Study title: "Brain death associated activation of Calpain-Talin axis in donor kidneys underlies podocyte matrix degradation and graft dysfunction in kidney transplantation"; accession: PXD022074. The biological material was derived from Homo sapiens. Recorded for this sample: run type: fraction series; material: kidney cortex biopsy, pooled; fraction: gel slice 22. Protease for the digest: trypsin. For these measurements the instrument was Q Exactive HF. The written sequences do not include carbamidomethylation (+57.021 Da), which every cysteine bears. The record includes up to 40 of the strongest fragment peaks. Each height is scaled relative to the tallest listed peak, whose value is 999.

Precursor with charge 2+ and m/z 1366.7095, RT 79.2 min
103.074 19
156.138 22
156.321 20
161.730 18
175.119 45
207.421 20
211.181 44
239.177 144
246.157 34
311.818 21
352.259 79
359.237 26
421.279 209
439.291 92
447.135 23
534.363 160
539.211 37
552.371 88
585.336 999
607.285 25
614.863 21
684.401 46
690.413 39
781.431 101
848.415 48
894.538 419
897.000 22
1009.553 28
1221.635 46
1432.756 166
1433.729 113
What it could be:
#1 (+26)-VLLSICSLLCDPNPDDPLVPEIAR (confidence 90%)
Mods: an acetaldehyde adduct on the N-terminus
Precursor error: +4.4 ppm
Matched intensity: 87%
Bonds covered: 13 of 23
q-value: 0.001
Stretches of unproven order: V1-L2, C6-D11, P12-N13, P14-D15, P17-L18, P20-E21
Assigned peaks:
- y1, 175.119
- y2, 246.157
- y3, 359.237
- y5, 585.336
- y6, 684.401
- y8, 894.538
- y9, 1009.553
- y11, 1221.635
- y13, 1432.756
- b2, 239.177
- b3, 352.259
- b4, 439.291
- b5, 552.371
- b4-H2O, 421.279
- b5-H2O, 534.363
- b7-H2O, 781.431
- a2, 211.181
- internal PNPDD, 539.211